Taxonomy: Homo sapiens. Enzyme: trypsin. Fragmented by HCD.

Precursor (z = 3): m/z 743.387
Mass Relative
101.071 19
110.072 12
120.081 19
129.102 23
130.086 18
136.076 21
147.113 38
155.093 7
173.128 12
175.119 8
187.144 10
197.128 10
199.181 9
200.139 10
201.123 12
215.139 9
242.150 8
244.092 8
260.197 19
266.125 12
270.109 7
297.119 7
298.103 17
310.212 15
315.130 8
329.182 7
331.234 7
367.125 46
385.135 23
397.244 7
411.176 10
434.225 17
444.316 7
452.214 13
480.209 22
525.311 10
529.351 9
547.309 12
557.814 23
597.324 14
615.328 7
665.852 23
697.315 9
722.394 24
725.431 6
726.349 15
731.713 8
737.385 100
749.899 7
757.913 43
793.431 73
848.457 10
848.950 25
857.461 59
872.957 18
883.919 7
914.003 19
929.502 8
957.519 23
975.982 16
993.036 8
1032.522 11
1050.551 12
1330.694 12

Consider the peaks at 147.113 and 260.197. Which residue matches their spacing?
The peaks are 113.084 apart, matching leucine or isoleucine (L/I) with residue mass 113.084.

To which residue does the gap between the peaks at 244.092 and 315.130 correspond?
The peaks are 71.038 apart, matching alanine (A) with residue mass 71.037.

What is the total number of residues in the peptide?
Number of residues: 21.

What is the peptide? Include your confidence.
QN[Deamidated]ASLQAAITDAEQRGELALK
Confidence in the match: 98%

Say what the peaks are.
101.071 (a1), 129.102 (y1-H2O), 130.086 (y1-NH3), 147.113 (y1), 173.128 (int(SL-CO)), 187.144 (int(IT-CO)), 197.128 (int(IT-H2O)), 201.123 (int(SL)), 215.139 (int(IT)), 242.150 (int(LQ)), 244.092 (b2), 260.197 (y2), 297.119 (b3-H2O), 298.103 (b3-NH3), 315.130 (b3), 329.182 (int(SLQ)), 331.234 (y3), 385.135 (b4-NH3), 444.316 (y4), 557.814 (y10++), 615.328 (y11++), 665.852 (y12++), 697.315 (b7-NH3), 722.394 (y13++), 737.385 (precursor-H2O+++), 757.913 (y14++), 793.431 (y15++), 848.457 (y16-H2O++), 848.950 (y16-NH3++), 857.461 (y16++), 883.919 (b17-H2O++), 914.003 (y17++), 957.519 (y18++), 975.982 (b19-H2O++), 993.036 (y19++), 1032.522 (b20-H2O++), 1050.551 (y20++), 1330.694 (y12)

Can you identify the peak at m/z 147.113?
That's y1 at m/z 147.113, in other words the last residue (K), charge 1+.

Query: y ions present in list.
y1, y2, y3, y4, y10, y11, y12, y13, y14, y15, y16, y17, y18, y19 and y20.

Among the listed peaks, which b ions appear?
b2 and b3.